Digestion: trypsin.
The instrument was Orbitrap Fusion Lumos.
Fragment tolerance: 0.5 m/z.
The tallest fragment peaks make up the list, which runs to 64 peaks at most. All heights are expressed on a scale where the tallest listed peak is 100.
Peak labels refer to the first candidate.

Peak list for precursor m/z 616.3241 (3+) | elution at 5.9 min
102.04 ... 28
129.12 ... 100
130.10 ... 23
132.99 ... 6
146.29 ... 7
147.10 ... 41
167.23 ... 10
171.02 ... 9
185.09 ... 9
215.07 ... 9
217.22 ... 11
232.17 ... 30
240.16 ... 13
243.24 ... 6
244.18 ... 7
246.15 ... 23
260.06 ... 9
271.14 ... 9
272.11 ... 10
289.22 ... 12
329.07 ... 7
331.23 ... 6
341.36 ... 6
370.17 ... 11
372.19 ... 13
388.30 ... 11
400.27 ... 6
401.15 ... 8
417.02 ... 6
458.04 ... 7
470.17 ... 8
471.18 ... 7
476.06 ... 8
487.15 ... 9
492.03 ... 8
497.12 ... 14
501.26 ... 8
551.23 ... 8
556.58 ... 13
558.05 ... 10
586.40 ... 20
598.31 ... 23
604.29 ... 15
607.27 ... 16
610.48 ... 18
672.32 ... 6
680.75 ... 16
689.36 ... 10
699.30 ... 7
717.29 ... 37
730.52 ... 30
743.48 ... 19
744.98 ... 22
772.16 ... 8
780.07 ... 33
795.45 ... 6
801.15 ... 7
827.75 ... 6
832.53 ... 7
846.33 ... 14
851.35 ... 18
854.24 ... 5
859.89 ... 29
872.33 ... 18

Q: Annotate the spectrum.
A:
  147.10 y(1) +K
  246.15 y(2) +V
  244.18 y(4)^2 +QL
  743.48 y(6) +KQ
  501.26 y(8)^2 +EE
  730.52 y(12)^2
  780.07 y(13)^2 +V
  859.89 y(14)^2 +C(+57.02)
  289.22 b(2) +KC(+57.02)
  388.30 b(3) +V
  604.29 b(5) +SE
  717.29 b(6) +L
  846.33 b(7) +E
  680.75 b(11)^2
  744.98 b(12)^2 +Q
  129.12 y(1)-H2O
  598.31 y(5)-NH3
  271.14 b(2)-H2O
  272.11 b(2)-NH3
  370.17 b(3)-H2O
  699.30 b(6)-H2O
  689.36 a(6)
  610.48 precursor-H2O^3

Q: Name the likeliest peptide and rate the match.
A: KC(+57.02)VSELEEEKQQLVK
Assignment confidence: 99%

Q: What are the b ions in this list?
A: b2, b3, b5, b6, b7, b11 and b12.